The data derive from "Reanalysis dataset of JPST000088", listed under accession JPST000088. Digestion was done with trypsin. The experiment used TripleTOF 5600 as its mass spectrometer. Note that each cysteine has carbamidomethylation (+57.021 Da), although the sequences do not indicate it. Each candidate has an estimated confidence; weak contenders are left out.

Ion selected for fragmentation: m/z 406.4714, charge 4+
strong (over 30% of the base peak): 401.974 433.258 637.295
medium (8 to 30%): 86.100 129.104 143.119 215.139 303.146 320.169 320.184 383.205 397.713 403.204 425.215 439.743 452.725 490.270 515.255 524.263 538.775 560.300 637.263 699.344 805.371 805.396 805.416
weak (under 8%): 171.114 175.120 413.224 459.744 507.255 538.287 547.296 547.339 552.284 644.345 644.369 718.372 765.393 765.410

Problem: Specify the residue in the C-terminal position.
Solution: Arginine, written R.

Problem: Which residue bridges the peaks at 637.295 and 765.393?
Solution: Spacing 128.098 -> lysine (K), residue mass 128.095.

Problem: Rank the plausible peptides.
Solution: YRLPNTLKPDSYR - 0.99

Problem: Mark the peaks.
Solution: y5 = 637.295; b3 = 433.258; p-H2O++++ = 401.974; b2-NH3 = 303.146; b2 = 320.169; y3 = 425.215; y8++ = 490.270; int TL = 215.139; y6++ = 383.205; y9-NH3++ = 538.775; imm(L/I) = 86.100; y7++ = 439.743; y1 = 175.120; y6 = 765.393; b5 = 644.345; y9++ = 547.296; y9-H2O++ = 538.287

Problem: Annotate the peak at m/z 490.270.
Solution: m/z 490.270, ion y8++, the last 8 residues (TLKPDSYR), charge 2+.

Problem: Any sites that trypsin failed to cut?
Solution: 1 in total, after R2.

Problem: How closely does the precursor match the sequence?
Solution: Theoretical m/z 406.4717; mass error -0.7 ppm.